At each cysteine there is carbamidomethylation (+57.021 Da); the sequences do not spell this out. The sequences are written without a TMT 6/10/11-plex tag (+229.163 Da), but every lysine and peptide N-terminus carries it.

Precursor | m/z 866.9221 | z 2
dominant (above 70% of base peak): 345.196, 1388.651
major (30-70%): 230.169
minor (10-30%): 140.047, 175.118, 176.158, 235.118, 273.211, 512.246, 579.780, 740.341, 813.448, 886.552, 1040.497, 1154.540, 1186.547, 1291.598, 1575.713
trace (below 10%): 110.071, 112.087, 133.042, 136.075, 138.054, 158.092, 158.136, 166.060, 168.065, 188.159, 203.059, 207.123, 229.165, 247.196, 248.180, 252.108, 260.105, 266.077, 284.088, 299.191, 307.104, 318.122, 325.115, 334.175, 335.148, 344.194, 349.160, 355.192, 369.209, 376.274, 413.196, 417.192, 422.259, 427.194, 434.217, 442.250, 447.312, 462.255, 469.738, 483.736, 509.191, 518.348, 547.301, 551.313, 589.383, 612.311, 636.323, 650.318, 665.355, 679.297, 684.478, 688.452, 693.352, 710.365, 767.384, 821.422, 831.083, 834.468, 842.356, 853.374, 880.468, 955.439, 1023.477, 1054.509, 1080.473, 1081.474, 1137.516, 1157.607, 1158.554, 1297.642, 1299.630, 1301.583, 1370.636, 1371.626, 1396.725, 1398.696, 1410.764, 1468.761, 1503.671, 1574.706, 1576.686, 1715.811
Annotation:
y1 +R: 175.118
y2 +C: 335.148
y3 +V: 434.217
y4 +I: 547.301
y5 +Y: 710.365
y6 +G: 767.384
y7 +L: 880.468
y8 +C: 1040.497
y9 +N: 1154.540
y10 +H: 1291.598
y11 +P: 1388.651
b1 +D: 345.196
b2 +P: 442.250
b4 +HN: 693.352
b5 +C: 853.374
b6++ +L: 483.736
b7 +G: 1023.477
b7++: 512.246
b8 +Y: 1186.547
b9 +I: 1299.630
b9++: 650.318
b10 +V: 1398.696
y1-NH3: 158.092
y2-NH3: 318.122
y3-NH3: 417.192
y9-NH3: 1137.516
y11-NH3: 1371.626
a3: 551.313
a4: 665.355
a8: 1158.554
int PH-CO: 207.123
int PH: 235.118
int HN: 252.108
int VC: 260.105
int LGY: 334.175
int PHN: 349.160
int PHNC: 509.191
int PHNCLG: 679.297
H immonium: 110.071
R-NH3 immonium: 112.087
C(cam) immonium: 133.042
Y immonium: 136.075
intact tag: 230.169
Best match: DPHNCLGYIVCR
P(correct): 90%
PTMs: only the fixed ones
Formula: C71[13C]4H118N21[15N]O21S2
Explained intensity: 64%
Bonds covered: 11 of 11
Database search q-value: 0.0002
Neutral mass: 1731.830 Da

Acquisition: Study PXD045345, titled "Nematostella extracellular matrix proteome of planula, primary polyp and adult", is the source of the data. Source organism: Nematostella vectensis. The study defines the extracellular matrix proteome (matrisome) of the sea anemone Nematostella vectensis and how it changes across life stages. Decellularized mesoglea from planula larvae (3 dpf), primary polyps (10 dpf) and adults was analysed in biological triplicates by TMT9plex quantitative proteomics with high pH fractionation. Sample details: material: decellularized mesoglea (extracellular matrix). Digestion was done with trypsin. MS/MS acquired on Q Exactive.